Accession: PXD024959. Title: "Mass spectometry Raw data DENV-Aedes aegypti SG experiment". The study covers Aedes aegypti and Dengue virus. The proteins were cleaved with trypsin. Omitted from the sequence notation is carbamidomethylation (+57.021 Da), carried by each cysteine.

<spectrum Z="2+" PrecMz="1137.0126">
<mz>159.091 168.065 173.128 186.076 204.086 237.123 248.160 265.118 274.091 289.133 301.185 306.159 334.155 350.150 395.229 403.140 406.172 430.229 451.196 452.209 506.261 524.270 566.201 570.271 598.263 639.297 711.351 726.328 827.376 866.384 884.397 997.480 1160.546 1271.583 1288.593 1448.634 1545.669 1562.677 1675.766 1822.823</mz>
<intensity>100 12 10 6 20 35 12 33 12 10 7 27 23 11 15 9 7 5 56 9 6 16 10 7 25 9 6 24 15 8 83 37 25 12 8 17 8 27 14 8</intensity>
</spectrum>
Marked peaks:
y2 +TK: 248.16
y3 +F: 395.23
y4 +E: 524.27
y5 +D: 639.30
y6 +S: 726.33
y7 +T: 827.38
y8 +G: 884.40
y9 +I: 997.48
y10 +Y: 1160.55
y11 +Q: 1288.59
y12 +C: 1448.63
y13 +N: 1562.68
y14 +I: 1675.77
y15 +F: 1822.82
b2 +TY: 265.12
b3 +W: 451.20
b4 +F: 598.26
b5 +I: 711.35
y4-H2O: 506.26
y8-H2O: 866.38
y11-NH3: 1271.58
a2: 237.12
a4: 570.27
int. WF-CO: 306.16
int. WF: 334.16
int. YW: 350.15
int. NCQ: 403.14
int. NCQY: 566.20
imm(W): 159.09
Sequence: TYWFINCQYIGTSDEFTK, 99%
Molecular formula: C105H145N23O32S
Calculated monoisotopic mass: 2272.0147 Da
Precursor mass error: -1.8 ppm
Matched intensity: 86%
Bond coverage: 15 of 17
Measured neutral mass: 2272.011 Da
Order not fixed by the main ion series: T1-Y2, T17-K18